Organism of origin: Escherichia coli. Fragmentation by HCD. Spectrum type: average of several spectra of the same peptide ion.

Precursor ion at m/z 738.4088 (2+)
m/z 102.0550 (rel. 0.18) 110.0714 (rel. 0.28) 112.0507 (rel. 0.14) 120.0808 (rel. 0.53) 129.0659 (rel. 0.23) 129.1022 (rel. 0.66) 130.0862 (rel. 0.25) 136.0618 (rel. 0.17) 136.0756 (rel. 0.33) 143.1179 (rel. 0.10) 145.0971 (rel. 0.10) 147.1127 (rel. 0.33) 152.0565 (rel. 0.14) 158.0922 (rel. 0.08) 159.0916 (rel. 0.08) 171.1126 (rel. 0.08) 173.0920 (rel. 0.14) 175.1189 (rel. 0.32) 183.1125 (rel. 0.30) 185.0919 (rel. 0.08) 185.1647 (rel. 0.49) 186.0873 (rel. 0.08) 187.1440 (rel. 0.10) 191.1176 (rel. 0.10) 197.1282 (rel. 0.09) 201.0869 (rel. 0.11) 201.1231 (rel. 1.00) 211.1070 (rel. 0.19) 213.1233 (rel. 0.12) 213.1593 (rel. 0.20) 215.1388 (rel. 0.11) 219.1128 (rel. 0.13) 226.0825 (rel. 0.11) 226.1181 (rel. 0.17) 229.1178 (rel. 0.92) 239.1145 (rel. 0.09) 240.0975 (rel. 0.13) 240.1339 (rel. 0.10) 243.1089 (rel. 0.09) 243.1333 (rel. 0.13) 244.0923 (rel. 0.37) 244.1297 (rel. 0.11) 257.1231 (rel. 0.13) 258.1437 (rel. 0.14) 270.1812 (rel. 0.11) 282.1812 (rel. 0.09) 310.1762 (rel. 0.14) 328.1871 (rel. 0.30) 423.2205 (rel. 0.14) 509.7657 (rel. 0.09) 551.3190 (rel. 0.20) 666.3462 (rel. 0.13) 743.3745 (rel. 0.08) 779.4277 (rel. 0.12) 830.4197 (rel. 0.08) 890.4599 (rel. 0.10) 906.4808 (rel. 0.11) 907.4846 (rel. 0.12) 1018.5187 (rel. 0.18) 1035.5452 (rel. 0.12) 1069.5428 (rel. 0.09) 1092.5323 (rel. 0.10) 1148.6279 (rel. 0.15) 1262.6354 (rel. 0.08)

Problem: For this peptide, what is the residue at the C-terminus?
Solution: K (lysine).

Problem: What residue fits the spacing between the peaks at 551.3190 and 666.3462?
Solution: The spacing of 115.0272 matches aspartate (D), whose residue mass is 115.0269.

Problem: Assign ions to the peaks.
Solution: 147.11: y1+ +K, 423.22: y3+ +FE, 551.32: y4+ +K, 666.35: y5+ +D, 779.43: y6+ +I, 907.48: y7+ +Q, 1035.55: y8+ +Q, 1148.63: y9+ +I, 229.12: b2+ +EV, 328.19: b3+ +V, 129.10: y1-H2O+, 130.09: y1-NH3+, 258.14: y2-H2O+, 890.46: y7-NH3+, 1018.52: y8-NH3+, 509.77: y8-NH3++, 211.11: b2-H2O+, 310.18: b3-H2O+, 102.06: a1+, 201.12: a2+, 185.16: int VI-CO, 213.16: int VI, 244.13: int DK, 257.12: int QQ, 120.08: imm F

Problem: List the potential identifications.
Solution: EVVIQQIDKFEK
Reliability: 99%

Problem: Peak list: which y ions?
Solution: y1, y3, y4, y5, y6, y7, y8 and y9.

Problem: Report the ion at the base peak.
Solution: m/z 201.1231 corresponds to a2+, i.e. the first 2 residues (EV), charge 1+, minus CO.